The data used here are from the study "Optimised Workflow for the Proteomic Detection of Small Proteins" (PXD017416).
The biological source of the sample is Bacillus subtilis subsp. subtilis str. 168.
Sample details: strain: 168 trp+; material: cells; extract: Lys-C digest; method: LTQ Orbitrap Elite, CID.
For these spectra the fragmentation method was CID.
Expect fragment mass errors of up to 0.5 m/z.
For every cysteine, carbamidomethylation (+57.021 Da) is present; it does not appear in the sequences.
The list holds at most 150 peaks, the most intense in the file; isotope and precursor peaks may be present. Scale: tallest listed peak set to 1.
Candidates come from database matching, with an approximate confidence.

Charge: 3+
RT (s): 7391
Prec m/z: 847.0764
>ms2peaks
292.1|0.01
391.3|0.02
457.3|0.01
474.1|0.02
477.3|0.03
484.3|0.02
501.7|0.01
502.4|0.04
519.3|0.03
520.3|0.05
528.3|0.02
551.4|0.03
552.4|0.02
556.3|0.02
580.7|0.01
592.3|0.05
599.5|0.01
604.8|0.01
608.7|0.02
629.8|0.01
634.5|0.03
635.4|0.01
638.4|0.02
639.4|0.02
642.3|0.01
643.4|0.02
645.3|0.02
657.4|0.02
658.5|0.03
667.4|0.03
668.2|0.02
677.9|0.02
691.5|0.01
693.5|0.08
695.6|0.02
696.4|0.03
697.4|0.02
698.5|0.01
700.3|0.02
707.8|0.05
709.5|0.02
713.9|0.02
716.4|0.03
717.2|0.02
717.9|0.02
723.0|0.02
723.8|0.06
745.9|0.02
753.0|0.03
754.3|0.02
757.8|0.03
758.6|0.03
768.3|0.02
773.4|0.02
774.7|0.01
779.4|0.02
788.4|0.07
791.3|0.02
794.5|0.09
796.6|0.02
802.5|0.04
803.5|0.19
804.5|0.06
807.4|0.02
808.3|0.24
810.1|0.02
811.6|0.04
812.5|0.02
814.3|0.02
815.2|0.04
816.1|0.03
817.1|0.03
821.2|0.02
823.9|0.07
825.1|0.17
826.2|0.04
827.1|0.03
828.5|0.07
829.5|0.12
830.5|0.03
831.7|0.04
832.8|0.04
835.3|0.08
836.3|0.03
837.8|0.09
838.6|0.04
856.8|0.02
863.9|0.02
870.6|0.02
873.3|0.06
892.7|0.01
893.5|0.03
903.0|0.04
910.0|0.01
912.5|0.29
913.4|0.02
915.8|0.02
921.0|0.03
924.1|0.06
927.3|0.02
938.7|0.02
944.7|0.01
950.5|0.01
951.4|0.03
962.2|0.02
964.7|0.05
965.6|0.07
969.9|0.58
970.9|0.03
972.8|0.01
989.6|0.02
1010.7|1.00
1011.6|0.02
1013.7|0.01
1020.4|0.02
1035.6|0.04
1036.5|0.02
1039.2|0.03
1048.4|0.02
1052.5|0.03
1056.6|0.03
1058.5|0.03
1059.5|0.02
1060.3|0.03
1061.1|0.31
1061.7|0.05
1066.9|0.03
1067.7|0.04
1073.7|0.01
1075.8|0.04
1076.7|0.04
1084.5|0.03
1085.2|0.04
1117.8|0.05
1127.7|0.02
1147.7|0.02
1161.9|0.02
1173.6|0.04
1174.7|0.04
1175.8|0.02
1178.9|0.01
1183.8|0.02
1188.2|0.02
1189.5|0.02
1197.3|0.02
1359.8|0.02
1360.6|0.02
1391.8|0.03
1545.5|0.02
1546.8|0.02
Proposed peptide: K(carb)GEVSGPTAWDGYIAAVTTDACVK
Confidence: low
Close rivals: (carb)-KGEVSGPTAWDGYIAAVTTDACVK, very low
Observed mass: 2538.207 Da
Peaks accounted for, assuming the first:
477.3,y4
592.3,y5
693.5,y6
794.5,y7
893.5,y8
964.7,y9
1035.6,y10
969.9,y18^2+
1056.6,b10
1391.8,b13
696.4,b13^2+
753.0,b14^2+
924.1,b18^2+
1067.7,b21^2+
1197.3,b23^2+
912.5,y17-H2O^2+
1036.5,y10 M+1